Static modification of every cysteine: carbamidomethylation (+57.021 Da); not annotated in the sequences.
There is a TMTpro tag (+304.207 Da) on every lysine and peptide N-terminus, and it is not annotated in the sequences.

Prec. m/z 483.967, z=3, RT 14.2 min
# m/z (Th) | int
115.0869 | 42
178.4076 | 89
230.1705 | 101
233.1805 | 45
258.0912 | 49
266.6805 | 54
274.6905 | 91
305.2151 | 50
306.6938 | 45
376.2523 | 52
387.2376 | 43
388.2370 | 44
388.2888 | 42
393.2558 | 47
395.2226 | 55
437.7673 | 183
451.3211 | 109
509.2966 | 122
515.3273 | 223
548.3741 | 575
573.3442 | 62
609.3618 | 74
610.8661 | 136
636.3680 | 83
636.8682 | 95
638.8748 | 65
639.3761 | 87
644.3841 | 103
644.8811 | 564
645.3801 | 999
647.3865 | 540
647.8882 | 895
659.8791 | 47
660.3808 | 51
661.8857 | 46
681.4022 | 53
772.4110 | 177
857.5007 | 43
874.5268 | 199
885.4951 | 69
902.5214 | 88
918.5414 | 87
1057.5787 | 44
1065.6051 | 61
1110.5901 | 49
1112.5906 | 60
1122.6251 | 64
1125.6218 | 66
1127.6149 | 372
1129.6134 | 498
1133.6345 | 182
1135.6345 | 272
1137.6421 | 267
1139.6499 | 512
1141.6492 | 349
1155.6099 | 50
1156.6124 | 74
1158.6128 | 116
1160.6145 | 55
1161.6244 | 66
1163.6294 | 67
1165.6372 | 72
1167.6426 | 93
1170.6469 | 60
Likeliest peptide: ARPCIPK (95%)
PTMs: only the fixed ones
Molecular formula: C52[13C]14H114N14[15N]4O15S
Monoisotopic mass: 1448.8783 Da
Intensity explained: 19%
Cleavages seen: 5 of 6
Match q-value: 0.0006
Precursor neutral mass: 1448.879 Da
Residues whose order the peaks leave open: P3-C4
Interpreted peaks: y1 451.3211 | y2 548.3741 | y2²⁺ 274.6905 | y5 918.5414 | b1 376.2523 | b2²⁺ 266.6805 | b4²⁺ 395.2226 | b5 902.5214 | b2-NH3 515.3273 | b3-NH3²⁺ 306.6938 | b4-NH3 772.4110 | b5-NH3 885.4951 | a5 874.5268 | cleaved tag 305.2151

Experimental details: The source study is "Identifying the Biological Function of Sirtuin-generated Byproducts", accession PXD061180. Species of origin: Homo sapiens. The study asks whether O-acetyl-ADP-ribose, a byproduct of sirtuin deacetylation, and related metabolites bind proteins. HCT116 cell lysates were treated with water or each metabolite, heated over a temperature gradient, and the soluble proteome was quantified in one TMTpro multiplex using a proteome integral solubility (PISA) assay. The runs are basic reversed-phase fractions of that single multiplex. The sample: strain: HCT116; material: cell lysate; extract: soluble fraction after 48-58 °C heat gradient; multiplexed treatments: water control, O-acetyl-ADP-ribose, ADP-ribose, nicotinamide, NAD, AMP (1 mM each). Proteins were subjected to digestion with trypsin. Peptides were fragmented with HCD and the spectra were recorded on Orbitrap Fusion Lumos.